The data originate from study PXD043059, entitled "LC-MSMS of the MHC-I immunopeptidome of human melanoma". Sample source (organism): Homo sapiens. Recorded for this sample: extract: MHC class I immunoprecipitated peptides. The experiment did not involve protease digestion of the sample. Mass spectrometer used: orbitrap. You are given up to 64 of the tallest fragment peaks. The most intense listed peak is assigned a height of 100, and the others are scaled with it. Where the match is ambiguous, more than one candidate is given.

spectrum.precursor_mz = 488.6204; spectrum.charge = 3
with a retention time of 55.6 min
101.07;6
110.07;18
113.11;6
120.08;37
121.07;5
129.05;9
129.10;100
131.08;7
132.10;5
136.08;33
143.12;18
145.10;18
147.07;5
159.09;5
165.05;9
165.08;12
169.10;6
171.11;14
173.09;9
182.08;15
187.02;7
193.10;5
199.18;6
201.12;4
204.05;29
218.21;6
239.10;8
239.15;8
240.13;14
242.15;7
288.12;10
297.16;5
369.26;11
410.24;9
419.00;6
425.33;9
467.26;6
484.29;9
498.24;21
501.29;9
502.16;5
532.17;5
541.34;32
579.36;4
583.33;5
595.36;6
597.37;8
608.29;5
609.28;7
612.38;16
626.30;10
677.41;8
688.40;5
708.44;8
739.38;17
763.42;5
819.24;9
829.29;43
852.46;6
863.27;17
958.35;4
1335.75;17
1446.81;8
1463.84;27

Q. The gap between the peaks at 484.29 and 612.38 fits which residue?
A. The distance between the peaks is 128.09, which fits the residue mass of lysine (K), 128.09.

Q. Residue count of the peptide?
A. It has 13 residues.

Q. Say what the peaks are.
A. 182.08 is y(1)+ | 239.10 is y(2)+ | 498.24 is y(4)+ | 626.30 is y(5)+ | 739.38 is y(6)+ | 852.46 is y(7)+ | 583.33 is y(10)++ | 1335.75 is y(12)+ | 484.29 is b(5)+ | 612.38 is b(6)+ | 609.28 is y(5)-NH3+ | 169.10 is b(2)-NH3+ | 467.26 is b(5)-NH3+ | 595.36 is b(6)-NH3+ | 708.44 is b(7)-NH3+ | 1463.84 is p+ | 501.29 is int. LQKM | 101.07 is immonium Q | 136.08 is immonium Y

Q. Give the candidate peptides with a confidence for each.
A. KGIGQKLLQKMGY
Estimated confidence: 99%
Close rivals: none found

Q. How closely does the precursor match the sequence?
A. The calculated m/z is 488.6183, so the error is +4.3 ppm.

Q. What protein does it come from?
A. Tuftelin-interacting protein 11 (TFIP11, Q9UBB9), residues 150 to 162.